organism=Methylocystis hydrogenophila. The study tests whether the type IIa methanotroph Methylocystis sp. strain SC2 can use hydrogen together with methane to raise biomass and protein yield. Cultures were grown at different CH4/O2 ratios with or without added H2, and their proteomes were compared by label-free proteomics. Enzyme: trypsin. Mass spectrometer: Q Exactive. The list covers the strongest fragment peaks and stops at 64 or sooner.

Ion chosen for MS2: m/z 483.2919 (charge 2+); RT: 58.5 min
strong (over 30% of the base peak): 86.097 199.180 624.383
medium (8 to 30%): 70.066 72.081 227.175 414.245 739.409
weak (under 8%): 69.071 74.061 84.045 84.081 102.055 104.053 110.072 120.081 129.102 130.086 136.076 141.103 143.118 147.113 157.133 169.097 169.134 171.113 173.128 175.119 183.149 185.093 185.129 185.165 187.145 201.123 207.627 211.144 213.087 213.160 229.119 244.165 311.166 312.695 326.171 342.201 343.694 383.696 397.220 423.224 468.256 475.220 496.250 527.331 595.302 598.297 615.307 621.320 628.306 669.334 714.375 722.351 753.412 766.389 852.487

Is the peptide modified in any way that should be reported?
Modifications to report: none.

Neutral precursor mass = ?
The neutral mass is 964.569 Da, from (m/z − 1.00728) × 2.

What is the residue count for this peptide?
Length: 9 residues.

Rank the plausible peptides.
IIDPLPAAR
Reliability: high, 99%
Alternative assignments: none in contention

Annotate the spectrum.
70.07 P immonium; 86.10 L/I immonium; 141.10 int(PA-28); 169.10 int(PA); 175.12 y1; 183.15 int(PL-28); 185.09 int(DP-28); 199.18 a2; 201.12 int(ID-28); 207.63 y4(2+); 211.14 int(PL); 213.09 int(DP); 227.18 b2; 229.12 int(ID); 312.70 y6(2+); 326.17 int(IDP); 342.20 b3; 397.22 y4-17; 414.25 y4; 423.22 int(DPLP); 527.33 y5; 624.38 y6; 739.41 y7; 852.49 y8

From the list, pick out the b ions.
b2 and b3.

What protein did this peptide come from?
DUF1214 domain-containing protein (F7D13_05595, A0ABX6EHC8, Methylocystis rosea), residues 99 to 107; it is shared, with other genes numbering 1.

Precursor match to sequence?
The theoretical m/z is 483.2926, which gives an error of -1.4 ppm.